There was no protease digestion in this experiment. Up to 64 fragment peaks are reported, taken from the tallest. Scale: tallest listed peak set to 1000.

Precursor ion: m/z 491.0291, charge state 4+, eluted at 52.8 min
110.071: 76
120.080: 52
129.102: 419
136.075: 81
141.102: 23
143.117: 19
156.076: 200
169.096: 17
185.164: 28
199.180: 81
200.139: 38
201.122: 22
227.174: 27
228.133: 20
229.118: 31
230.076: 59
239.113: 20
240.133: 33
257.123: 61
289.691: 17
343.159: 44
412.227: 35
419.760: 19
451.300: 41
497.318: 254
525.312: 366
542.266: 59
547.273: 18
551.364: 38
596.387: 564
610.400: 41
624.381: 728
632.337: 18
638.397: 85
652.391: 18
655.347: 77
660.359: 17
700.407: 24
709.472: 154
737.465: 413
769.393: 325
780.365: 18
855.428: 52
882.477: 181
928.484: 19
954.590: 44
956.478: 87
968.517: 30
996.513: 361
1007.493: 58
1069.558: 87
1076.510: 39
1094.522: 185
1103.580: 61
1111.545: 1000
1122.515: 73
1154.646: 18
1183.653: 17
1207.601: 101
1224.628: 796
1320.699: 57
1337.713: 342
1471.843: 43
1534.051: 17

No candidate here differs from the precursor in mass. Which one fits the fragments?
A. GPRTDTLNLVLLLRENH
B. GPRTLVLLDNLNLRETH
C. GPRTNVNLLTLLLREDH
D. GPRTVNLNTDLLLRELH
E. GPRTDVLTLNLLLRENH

B

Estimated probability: 0.99
Fragment matches:
y1	156.08
y2	257.12
y4	542.27
y5	655.35
y6	769.39
y7	882.48
y8	996.51
y9	1111.55
y10	1224.63
y11	1337.71
b4	412.23
b5	525.31
b6	624.38
b7	737.47
y2-H2O	239.11
y9-NH3	1094.52
y9-H2O²⁺	547.27
y10-NH3	1207.60
y11-H2O²⁺	660.36
a5	497.32
a6	596.39
a7	709.47
internal-LL-CO	199.18
internal-NL-CO	200.14
internal-LD-CO	201.12
internal-LL	227.17
internal-NL	228.13
internal-LD	229.12
internal-DN	230.08
internal-LDN	343.16
imm. H	110.07